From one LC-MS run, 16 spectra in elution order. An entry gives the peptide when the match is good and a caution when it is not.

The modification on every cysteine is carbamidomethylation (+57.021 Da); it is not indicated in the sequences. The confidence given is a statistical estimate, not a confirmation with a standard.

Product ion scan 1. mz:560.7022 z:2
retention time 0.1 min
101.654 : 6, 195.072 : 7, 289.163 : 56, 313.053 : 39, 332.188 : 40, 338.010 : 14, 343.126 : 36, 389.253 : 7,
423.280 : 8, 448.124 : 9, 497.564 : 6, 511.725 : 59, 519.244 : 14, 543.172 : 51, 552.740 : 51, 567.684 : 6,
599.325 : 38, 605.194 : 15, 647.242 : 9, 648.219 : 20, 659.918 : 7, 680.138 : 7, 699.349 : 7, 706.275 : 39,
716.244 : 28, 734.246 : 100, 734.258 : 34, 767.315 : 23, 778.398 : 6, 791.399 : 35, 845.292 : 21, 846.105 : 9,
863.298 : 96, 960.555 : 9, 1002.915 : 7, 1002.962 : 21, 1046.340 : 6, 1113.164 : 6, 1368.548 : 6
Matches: {"EQESY[Phospho]DNR": "85%"}
Species: Homo sapiens; Order taken from the database: E1-Q2, S4-D6, N7-R8
Identified fragments:
y2+ 289.163
y5-H2O+ 716.244
y5+ 734.246
y6-H2O+ 845.292
y6+ 863.298

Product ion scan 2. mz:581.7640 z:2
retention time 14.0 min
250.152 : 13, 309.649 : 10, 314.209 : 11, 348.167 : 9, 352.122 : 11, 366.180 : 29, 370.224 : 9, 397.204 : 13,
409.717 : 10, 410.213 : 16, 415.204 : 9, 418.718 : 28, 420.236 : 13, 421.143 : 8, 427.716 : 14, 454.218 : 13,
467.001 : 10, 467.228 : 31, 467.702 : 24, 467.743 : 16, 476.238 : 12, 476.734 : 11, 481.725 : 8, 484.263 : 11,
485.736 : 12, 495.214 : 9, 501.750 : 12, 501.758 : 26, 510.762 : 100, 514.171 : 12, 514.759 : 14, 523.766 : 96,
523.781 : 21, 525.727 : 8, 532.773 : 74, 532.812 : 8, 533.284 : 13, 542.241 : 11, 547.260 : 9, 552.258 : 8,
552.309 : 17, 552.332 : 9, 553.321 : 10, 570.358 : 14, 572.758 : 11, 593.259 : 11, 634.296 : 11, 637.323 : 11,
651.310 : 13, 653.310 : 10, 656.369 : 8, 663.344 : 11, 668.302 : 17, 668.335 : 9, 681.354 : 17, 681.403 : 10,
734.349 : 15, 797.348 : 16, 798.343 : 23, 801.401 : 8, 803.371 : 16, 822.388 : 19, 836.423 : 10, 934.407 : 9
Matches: {"LDHEGVTS[Phospho]PK": "75%", "LDHEGVT[Phospho]SPK": "25%"}
These differ only in where the modification sits.
Identified fragments for the first candidate:
b3-H2O+ 348.167
b3+ 366.180
y8-H3PO4++ 418.718
a4+ 467.228
y8++ 467.702
y9-H3PO4++ 476.238
b4+ 495.214
precursor-H3PO4++ 532.773
precursor-H2O++ 572.758
y5-H2O+ 593.259
b6+ 651.310
y6+ 668.302
b7-H2O+ 734.349
y7+ 797.348
y8-H3PO4+ 836.423
y8+ 934.407

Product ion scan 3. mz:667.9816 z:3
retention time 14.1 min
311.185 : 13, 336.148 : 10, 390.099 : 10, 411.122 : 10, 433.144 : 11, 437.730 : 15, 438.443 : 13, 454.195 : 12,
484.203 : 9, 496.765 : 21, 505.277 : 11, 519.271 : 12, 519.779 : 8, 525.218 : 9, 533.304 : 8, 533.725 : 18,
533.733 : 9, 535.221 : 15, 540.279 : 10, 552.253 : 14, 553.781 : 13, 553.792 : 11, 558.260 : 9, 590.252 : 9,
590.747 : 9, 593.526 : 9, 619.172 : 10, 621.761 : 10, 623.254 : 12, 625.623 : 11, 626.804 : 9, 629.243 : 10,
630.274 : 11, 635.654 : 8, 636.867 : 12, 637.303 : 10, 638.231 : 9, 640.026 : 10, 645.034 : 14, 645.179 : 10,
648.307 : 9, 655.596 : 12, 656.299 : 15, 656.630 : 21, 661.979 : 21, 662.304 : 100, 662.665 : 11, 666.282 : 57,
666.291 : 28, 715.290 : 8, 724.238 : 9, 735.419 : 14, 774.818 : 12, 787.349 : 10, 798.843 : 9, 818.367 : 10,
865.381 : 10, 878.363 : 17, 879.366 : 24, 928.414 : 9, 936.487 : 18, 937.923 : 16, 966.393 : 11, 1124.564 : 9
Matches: {"KPNPLANSNTSGY[Phospho]SESKK": "85%"}
Species: Homo sapiens; Order taken from the database: K1-A6, G12-K17
Identified fragments:
b6++ 311.185
b10++ 519.271
b5-NH3+ 533.304
y9++ 533.725
b11-H2O++ 553.781
y10++ 590.747
precursor-H2O+++ 661.979
precursor-NH3+++ 662.304
b7+ 735.419
y7+ 878.363
b17++ 928.414
b9+ 936.487
b11+ 1124.564

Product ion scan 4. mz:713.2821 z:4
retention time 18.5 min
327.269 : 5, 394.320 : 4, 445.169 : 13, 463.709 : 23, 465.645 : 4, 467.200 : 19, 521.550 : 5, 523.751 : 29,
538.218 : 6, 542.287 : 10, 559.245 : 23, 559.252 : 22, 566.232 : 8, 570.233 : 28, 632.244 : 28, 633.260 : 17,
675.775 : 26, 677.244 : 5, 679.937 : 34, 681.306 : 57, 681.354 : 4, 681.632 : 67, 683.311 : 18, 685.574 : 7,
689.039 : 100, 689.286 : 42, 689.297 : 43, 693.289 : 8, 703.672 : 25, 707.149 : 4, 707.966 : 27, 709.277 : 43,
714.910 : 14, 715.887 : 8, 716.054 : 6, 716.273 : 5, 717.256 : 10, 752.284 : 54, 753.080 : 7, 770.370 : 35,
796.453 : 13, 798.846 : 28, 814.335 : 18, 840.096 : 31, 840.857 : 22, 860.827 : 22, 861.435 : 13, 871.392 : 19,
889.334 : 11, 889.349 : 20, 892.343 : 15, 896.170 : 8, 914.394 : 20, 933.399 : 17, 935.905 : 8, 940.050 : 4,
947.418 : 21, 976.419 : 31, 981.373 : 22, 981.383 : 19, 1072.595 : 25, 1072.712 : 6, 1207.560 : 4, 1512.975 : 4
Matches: {"DRDYSDHPSGGSYRDSY[Phospho]ESYGNSR": "45%", "DRDYSDHPSGGSY[Phospho]RDSYESYGNSR": "10%"}
These differ only in where the modification sits.
Identified fragments for the first candidate:
b7++ 445.169
b15+++ 570.233
y6+ 683.311
b6+ 752.284
y14++ 860.827
b7+ 889.349
y17++ 981.383

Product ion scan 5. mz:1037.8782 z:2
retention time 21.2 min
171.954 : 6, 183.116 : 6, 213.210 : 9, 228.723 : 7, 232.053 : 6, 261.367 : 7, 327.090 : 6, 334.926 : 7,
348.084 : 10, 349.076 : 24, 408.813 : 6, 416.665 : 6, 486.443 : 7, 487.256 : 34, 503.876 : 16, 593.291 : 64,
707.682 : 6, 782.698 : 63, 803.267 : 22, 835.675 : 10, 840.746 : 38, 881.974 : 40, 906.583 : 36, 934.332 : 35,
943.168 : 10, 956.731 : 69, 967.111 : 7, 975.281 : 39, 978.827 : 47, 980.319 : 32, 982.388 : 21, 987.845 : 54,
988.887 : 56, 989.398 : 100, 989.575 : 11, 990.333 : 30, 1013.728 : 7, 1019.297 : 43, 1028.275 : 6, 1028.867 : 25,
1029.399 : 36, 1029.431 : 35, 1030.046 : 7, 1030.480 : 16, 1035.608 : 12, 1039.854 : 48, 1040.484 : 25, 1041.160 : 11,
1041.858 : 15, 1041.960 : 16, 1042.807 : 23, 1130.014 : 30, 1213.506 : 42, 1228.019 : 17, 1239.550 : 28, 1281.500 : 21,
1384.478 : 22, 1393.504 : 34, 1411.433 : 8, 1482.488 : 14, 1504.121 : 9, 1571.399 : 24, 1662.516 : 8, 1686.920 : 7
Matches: {"KS[Phospho]PSSDSWT[Phospho]CADTSTER": "30%", "KS[Phospho]PSSDS[Phospho]WTCADTSTER": "10%", "KSPSS[Phospho]DSWT[Phospho]CADTSTER": "5%", "KSPS[Phospho]SDSWT[Phospho]CADTSTER": "5%"}
These differ only in where the modification sits.
Identified fragments for the first candidate:
y5+ 593.291
precursor-H3PO4++ 988.887
precursor-H2O++ 1028.867
b12-H3PO4+ 1384.478
y11+ 1393.504
b12+ 1482.488

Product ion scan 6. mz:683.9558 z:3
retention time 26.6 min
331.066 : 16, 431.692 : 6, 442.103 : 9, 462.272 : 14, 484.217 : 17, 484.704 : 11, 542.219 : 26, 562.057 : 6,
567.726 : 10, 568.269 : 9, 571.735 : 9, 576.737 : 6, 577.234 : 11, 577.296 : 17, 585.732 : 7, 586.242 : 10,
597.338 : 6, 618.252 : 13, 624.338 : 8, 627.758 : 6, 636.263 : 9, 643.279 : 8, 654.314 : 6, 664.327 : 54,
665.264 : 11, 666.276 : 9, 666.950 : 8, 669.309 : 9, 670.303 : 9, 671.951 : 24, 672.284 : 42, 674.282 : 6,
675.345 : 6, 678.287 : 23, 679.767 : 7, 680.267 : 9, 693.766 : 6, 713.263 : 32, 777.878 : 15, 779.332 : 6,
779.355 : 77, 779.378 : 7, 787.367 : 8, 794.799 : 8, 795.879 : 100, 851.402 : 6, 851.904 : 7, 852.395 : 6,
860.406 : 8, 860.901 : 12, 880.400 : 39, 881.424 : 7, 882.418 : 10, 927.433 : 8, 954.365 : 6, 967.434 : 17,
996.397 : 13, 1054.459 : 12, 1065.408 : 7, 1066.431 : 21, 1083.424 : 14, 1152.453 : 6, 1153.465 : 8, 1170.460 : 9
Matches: {"Y[Phospho]SEPRPWSSTDSDSSLR": "99%"}
Species: Homo sapiens; Order taken from the database: Y1-S2, P4-R5, P6-W7, S14-R17
Identified fragments:
b2+ 331.066
y8-H2O++ 431.692
b3-H2O+ 442.103
y4+ 462.272
y9++ 484.217
b8++ 542.219
b9-H2O++ 576.737
y5+ 577.296
b9++ 585.732
b10++ 636.263
y6+ 664.327
y12++ 669.309
internal-PWSSTD 674.282
precursor-NH3+++ 678.287
b11++ 693.766
b5+ 713.263
y7+ 779.355
y14-NH3++ 787.367
b13++ 794.799
y14++ 795.879
y15-H2O++ 851.402
y15-NH3++ 851.904
y15++ 860.406
y15++ isotope 860.901
y8+ 880.400
y9+ 967.434
b7+ 996.397
y10+ 1054.459
b8-H2O+ 1065.408
b8+ 1083.424
b9-H2O+ 1152.453
b9-H2O+ isotope 1153.465
b9+ 1170.460

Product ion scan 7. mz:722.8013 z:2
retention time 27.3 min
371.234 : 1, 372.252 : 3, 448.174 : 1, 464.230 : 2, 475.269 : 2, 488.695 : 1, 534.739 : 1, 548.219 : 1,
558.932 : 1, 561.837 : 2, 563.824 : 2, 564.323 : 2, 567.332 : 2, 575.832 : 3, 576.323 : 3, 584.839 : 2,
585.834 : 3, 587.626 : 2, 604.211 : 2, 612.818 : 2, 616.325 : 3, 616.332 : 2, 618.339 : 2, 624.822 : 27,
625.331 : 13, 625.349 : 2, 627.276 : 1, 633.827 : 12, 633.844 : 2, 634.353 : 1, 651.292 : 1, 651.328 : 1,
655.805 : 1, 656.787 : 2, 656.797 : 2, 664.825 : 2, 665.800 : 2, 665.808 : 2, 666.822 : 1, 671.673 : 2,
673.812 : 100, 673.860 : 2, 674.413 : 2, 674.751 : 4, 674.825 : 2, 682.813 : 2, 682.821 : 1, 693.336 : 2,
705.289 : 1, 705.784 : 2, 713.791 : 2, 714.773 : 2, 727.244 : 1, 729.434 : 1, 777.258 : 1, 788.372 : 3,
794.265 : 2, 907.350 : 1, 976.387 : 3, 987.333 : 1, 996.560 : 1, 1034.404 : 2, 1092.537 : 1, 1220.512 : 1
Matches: {"DMGSRDS[Phospho]ASSVPR": "30%", "DMGSRDSASS[Phospho]VPR": "25%", "DMGS[Phospho]RDSASSVPR": "25%"}
These differ only in where the modification sits.
Identified fragments for the first candidate:
y3+ 371.234
b10-H3PO4++ 488.695
y6+ 616.332
precursor-H3PO4++ 673.812
precursor-H2O++ 713.791
b10-H3PO4+ 976.387
b9+ 987.333

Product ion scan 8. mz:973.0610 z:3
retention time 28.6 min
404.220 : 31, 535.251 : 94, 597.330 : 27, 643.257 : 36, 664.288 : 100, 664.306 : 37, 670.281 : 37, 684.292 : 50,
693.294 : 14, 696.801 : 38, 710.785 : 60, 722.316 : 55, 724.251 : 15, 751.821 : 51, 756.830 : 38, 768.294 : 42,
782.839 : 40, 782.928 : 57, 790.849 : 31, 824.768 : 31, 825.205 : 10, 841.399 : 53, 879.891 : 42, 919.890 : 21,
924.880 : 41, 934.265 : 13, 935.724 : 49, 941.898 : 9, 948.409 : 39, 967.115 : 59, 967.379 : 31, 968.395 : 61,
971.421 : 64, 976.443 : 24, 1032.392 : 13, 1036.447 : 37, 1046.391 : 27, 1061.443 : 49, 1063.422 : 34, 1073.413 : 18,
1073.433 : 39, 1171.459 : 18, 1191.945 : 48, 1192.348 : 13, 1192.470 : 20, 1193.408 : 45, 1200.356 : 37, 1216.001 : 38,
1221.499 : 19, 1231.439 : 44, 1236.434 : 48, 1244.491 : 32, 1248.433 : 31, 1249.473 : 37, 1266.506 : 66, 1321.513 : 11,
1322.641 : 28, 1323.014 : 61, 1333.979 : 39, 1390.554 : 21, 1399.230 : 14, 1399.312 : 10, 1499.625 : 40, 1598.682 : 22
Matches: {"FVENGCHDNPTLDVASDS[Phospho]QSEMQEK": "60%", "FVENGCHDNPTLDVASDSQS[Phospho]EMQEK": "30%"}
These differ only in where the modification sits.
Species: Homo sapiens
Identified fragments for the first candidate:
y3+ 404.220
y4+ 535.251
y5+ 664.306
b12-NH3++ 684.292
b14-H2O++ 790.849
y8-H3PO4+ 948.409
precursor-NH3+++ 967.379
y8+ 1046.391
y9-H3PO4+ 1063.422
b9+ 1073.413
b21++ 1191.945
y11-H3PO4+ 1221.499
y10-NH3+ 1231.439
y10+ 1248.433
b23++ 1321.513
b13+ 1499.625
b14+ 1598.682

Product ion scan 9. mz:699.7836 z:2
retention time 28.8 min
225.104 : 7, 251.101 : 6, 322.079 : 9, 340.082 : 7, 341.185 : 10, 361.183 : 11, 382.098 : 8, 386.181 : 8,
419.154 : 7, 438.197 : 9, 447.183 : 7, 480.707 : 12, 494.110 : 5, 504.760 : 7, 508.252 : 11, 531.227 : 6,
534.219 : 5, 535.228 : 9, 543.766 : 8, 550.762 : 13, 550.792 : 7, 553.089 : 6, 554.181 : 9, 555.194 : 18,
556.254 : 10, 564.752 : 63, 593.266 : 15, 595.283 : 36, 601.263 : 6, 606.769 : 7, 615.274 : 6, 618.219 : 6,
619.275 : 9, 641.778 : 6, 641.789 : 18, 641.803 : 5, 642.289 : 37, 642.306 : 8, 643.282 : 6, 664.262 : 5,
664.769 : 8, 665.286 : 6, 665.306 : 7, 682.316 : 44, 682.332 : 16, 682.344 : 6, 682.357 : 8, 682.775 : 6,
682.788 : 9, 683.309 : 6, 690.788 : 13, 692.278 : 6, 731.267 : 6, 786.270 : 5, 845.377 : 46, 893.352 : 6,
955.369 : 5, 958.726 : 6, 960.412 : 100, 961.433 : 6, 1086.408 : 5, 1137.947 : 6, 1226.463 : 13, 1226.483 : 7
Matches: {"ATS[Phospho]VDYSSFADR": "98%"}
Species: Homo sapiens; Order taken from the database: S3-V4, A10-R12
Identified fragments:
internal-YS 251.101
b3-H2O+ 322.079
b4-H3PO4+ 341.185
y3+ 361.183
internal-S[Phospho]VD 382.098
y8++ 480.707
y4+ 508.252
b5+ 554.181
y10-H3PO4++ 564.752
y5+ 595.283
y11-H3PO4++ 615.274
b6-H3PO4+ 619.275
y11++ 664.262
y11++ isotope 664.769
y6-NH3+ 665.286
y6+ 682.316
b7-H2O+ 786.270
y7+ 845.377
y8+ 960.412
y10+ 1226.463

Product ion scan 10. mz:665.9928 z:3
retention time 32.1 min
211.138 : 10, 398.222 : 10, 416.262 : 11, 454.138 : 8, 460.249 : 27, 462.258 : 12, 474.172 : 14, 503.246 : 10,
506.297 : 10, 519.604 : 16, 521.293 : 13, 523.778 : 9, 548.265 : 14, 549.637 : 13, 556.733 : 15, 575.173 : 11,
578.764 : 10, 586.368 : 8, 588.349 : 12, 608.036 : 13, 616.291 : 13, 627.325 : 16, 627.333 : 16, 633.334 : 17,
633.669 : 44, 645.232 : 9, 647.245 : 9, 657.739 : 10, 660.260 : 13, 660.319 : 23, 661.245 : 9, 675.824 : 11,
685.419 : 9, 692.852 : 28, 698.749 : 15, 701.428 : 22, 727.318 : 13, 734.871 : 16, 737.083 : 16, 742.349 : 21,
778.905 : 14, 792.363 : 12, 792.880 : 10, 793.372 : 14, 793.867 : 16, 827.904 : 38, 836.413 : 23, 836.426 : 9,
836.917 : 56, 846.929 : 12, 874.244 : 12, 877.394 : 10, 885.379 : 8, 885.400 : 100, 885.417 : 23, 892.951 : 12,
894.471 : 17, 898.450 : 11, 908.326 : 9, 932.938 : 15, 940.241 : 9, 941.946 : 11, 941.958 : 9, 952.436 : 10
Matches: {"ILDATDQES[Phospho]LELKPTSR": "95%"}
Species: Homo sapiens; Order taken from the database: T5-E11, P14-R17
Identified fragments:
y4+ 460.249
y5+ 588.349
precursor-H3PO4+++ 633.334
precursor-NH3+++ 660.319
y11-NH3++ 675.824
y12-H3PO4++ 692.852
y6+ 701.428
y14-H3PO4++ 778.905
y13++ 792.363
y14++ 827.904
y15-H3PO4++ 836.413
y15++ 885.400
y16-H3PO4++ 892.951
y16-H2O++ 932.938
y16++ 941.946

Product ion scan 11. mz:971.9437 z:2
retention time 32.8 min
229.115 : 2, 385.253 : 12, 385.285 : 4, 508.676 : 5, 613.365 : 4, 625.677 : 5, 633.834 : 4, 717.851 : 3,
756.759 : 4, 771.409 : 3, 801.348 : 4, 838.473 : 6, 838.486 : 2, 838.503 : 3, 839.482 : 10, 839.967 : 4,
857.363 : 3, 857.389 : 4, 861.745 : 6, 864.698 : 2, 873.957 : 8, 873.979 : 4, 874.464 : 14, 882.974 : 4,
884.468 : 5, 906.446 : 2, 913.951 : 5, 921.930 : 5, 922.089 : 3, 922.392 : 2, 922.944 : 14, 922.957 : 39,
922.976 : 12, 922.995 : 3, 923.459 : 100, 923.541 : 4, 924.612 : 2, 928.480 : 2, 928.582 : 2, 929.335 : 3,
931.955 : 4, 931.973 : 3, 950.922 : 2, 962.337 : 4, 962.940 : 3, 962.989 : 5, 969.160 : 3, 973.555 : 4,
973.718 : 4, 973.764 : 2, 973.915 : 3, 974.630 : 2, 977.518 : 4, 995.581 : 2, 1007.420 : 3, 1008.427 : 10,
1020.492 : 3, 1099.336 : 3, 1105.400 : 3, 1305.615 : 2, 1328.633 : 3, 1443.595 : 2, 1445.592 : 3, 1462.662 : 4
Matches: {"TQLSQGRS[Phospho]S[Phospho]PQLDPLR": "60%", "TQLS[Phospho]QGRSS[Phospho]PQLDPLR": "15%", "T[Phospho]QLSQGRSS[Phospho]PQLDPLR": "10%"}
These differ only in where the modification sits.
Species: Homo sapiens
Identified fragments for the first candidate:
y3+ 385.253
y5+ 613.365
b7+ 771.409
y7+ 838.473
y14++ 857.389
precursor-H3PO4++ 922.957
precursor-H2O++ 962.940
b9-H3PO4+ 1007.420
b9+ 1105.400
b12+ 1443.595

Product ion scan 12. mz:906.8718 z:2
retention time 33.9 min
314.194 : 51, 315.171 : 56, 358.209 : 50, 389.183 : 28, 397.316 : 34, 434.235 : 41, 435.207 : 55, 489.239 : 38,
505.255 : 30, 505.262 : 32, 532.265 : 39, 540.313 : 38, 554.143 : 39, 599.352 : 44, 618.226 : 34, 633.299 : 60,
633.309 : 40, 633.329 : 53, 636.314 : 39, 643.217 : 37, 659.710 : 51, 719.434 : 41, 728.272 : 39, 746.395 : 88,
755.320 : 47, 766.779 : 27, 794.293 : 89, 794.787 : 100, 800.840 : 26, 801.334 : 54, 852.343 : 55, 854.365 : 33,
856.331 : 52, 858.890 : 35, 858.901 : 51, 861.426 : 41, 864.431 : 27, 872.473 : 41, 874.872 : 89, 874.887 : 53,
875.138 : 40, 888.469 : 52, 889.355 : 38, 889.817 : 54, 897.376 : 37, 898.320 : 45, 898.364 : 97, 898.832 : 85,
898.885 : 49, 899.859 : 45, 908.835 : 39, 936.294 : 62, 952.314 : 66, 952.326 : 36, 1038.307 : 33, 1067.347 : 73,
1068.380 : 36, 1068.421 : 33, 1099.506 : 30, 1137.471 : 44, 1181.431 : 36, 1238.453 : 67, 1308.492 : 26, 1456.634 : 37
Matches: {"LLMM[Oxidation]AGIDDCY[Phospho]TSAR": "80%", "LLM[Oxidation]MAGIDDCY[Phospho]TSAR": "10%"}
These differ only in where the modification sits.
Species: Homo sapiens
Identified fragments for the first candidate:
y4+ 434.235
b4+ 505.255
b6+ 633.309
y12++ 728.272
b7+ 746.395
b8+ 861.426
precursor-CH4SO++ 874.872
precursor-NH3++ 898.364
y7+ 952.326
y8+ 1067.347
y11+ 1308.492

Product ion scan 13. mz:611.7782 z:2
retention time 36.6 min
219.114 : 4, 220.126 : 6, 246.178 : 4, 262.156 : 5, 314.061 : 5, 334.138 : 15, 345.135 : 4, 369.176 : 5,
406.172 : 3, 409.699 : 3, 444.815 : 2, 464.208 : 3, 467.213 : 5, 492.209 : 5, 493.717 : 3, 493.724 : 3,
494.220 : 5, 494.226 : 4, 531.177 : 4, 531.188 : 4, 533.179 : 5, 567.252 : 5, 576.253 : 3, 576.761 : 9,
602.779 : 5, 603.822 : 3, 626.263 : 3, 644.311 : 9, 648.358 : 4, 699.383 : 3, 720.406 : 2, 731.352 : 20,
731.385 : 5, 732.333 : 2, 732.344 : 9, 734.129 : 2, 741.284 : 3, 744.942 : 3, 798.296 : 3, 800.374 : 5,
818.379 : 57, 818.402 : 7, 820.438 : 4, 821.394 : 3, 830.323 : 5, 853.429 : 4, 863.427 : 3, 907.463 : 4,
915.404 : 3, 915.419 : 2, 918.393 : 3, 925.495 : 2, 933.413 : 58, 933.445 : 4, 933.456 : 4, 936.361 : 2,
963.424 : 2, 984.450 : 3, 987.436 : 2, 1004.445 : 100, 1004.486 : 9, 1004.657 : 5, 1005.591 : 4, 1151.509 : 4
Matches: {"AFADSSY[Phospho]LLR": "99%"}
Species: Homo sapiens; Order taken from the database: Y7-R10
Identified fragments:
b2+ 219.114
a3+ 262.156
internal-FAD 334.138
y6++ 409.699
y7++ 467.213
b5+ 492.209
y8-H2O++ 493.724
y8-NH3++ 494.220
internal-SSY[Phospho]L 531.188
y9-H2O++ 567.252
y9++ 576.253
precursor-H2O++ 602.779
y4+ 644.311
y5+ 731.352
y6-H2O+ 800.374
y6+ 818.379
y7-H2O+ 915.404
y7+ 933.413
y8-NH3+ 987.436
y8+ 1004.445
y9+ 1151.509

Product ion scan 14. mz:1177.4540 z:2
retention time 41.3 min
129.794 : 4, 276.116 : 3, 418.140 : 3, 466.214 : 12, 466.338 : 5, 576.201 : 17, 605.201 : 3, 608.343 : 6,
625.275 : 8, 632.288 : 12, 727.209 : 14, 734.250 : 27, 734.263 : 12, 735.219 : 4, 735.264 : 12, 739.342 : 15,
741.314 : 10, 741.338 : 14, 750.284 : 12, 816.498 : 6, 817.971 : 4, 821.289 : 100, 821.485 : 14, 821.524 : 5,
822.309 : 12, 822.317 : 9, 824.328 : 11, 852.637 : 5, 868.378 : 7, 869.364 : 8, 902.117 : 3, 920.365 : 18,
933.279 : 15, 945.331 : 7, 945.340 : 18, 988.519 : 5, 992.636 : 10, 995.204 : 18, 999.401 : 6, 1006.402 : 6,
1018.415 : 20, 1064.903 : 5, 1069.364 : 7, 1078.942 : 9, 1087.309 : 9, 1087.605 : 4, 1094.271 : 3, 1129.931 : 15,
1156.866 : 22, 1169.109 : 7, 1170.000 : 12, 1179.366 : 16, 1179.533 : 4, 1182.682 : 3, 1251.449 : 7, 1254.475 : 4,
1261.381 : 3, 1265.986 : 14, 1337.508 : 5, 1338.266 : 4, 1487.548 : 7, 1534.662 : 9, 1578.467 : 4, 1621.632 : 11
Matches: {"GFFICDQPY[Phospho]EPVSPY[Phospho]SCK": "80%", "GFFICDQPY[Phospho]EPVSPYS[Phospho]CK": "10%"}
These differ only in where the modification sits.
Species: Homo sapiens
Identified fragments for the first candidate:
b5+ 625.275
y5+ 734.263
y11-NH3++ 735.264
y6+ 821.289
b7+ 868.378
y7+ 920.365
y14++ 945.331
y8-H2O+ 999.401
b10+ 1337.508

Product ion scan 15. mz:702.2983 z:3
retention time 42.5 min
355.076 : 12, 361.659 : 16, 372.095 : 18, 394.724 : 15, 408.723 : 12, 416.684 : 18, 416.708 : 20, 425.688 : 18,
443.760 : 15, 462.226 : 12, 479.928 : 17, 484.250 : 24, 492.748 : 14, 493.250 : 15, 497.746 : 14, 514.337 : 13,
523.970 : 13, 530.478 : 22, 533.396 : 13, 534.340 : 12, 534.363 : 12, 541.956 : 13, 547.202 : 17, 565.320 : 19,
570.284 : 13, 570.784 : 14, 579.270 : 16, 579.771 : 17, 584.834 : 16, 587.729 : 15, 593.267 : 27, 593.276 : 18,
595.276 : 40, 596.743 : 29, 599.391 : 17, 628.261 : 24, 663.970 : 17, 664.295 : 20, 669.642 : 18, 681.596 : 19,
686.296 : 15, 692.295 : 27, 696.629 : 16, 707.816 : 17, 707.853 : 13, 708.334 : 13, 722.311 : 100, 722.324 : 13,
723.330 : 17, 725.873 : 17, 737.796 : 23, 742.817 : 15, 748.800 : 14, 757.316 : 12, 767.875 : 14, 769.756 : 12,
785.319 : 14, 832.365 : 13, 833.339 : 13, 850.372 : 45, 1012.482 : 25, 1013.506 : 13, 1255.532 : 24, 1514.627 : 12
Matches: {"GILHLS[Phospho]PDVY[Phospho]QEMEASR": "90%"}
Species: Homo sapiens; Order taken from the database: G1-L5, S6-D8, E14-R17
Identified fragments:
y6++ 361.659
internal-Y[Phospho]Q 372.095
y7-H2O++ 416.684
y7++ 425.688
y4+ 462.226
b9-H2O++ 497.746
b5+ 534.340
y8++ 547.202
b10-H3PO4++ 579.270
b10-H3PO4++ isotope 579.771
y9-H2O++ 587.729
y5+ 593.267
y9++ 596.743
b10++ 628.261
precursor-H3PO4+++ 669.642
b11++ 692.295
precursor-NH3+++ 696.629
b12-H3PO4++ 707.816
y6+ 722.311
y7-H2O+ 832.365
y7-NH3+ 833.339
y7+ 850.372
b9+ 1012.482
b10+ 1255.532

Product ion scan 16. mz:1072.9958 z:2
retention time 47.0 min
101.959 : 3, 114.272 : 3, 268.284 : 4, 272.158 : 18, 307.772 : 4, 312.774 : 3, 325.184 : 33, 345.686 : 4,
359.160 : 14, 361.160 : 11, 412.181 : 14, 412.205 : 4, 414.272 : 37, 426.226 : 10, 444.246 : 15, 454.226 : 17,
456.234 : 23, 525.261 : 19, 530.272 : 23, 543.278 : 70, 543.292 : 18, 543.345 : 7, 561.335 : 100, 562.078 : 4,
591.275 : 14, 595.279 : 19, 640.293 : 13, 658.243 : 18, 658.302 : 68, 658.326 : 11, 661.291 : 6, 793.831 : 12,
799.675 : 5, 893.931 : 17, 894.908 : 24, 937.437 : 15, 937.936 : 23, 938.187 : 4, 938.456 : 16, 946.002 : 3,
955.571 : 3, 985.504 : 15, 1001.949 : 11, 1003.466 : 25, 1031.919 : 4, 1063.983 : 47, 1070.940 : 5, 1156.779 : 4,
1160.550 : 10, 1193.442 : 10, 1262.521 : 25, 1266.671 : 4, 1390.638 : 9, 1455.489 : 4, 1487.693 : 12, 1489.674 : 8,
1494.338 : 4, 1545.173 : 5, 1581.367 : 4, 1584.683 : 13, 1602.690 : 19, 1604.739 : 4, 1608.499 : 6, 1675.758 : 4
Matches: {"AAESLADPTEY[Phospho]ENLFPGLK": "99%"}
Species: Homo sapiens; Order taken from the database: L5-A6, T9-E10, Y11-L14, P16-K19
Identified fragments:
b4+ 359.160
y4+ 414.272
b5-H2O+ 454.226
b6-H2O+ 525.261
b6+ 543.278
y5+ 561.335
b7-H2O+ 640.293
b7+ 658.302
y15++ 893.931
y16++ 937.437
y16++ isotope 937.936
y17++ 1001.949
precursor-H2O++ 1063.983
y9+ 1160.550
y11+ 1390.638
y12+ 1487.693
y13-H2O+ 1584.683
y13+ 1602.690

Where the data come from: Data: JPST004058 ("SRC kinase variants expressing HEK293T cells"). Species of origin: Homo sapiens. The sample: strain: HEK293T; material: cell lysate; extract: TiO2 phosphopeptide enrichment. Peptides were produced with trypsin as the protease.